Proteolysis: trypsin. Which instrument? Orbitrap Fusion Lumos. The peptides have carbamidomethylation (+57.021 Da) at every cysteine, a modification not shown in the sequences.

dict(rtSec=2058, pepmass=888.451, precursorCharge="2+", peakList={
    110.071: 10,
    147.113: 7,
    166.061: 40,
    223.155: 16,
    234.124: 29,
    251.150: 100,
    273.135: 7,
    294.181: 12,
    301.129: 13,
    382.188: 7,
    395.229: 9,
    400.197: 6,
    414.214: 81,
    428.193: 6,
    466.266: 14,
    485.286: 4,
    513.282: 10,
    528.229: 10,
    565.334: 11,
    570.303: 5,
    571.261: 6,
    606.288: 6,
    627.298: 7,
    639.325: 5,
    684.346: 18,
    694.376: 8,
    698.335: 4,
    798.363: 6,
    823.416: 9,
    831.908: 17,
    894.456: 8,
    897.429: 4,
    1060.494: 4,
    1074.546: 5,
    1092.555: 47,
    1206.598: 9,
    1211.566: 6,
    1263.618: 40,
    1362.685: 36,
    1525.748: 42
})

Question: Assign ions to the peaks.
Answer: 251.150 [b2], 414.214 [b3], 1092.555 [y10], 1525.748 [y14], 1263.618 [y12], 1362.685 [y13], 684.346 [b6], 831.908 [y15++], 223.155 [a2], 466.266 [y4], 301.129 [internal HY], 294.181 [y2], 565.334 [y5], 110.071 [imm. H], 513.282 [b4], 528.229 [internal PTAEE], 823.416 [y7], 1206.598 [y11], 395.229 [y3], 694.376 [y6], 894.456 [y8], 147.113 [y1], 627.298 [internal PTAEEV], 273.135 [internal HY-CO], 400.197 [internal HYV], 1211.566 [b11], 606.288 [b11++], 570.303 [b5], 1074.546 [y10-H2O], 485.286 [a4]

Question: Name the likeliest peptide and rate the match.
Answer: IHYVGNPTAEEVATFK
Match confidence: very high

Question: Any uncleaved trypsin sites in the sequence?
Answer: None present.

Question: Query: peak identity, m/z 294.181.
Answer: At m/z 294.181: y2, corresponding to the last 2 residues (FK), charge 1+.

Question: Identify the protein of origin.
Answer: Lipid-A-disaccharide synthase (PIOMA14_I_1817, A0A0S3ULD4), residues 157 to 172; the same sequence is also encoded elsewhere (other genes: 2).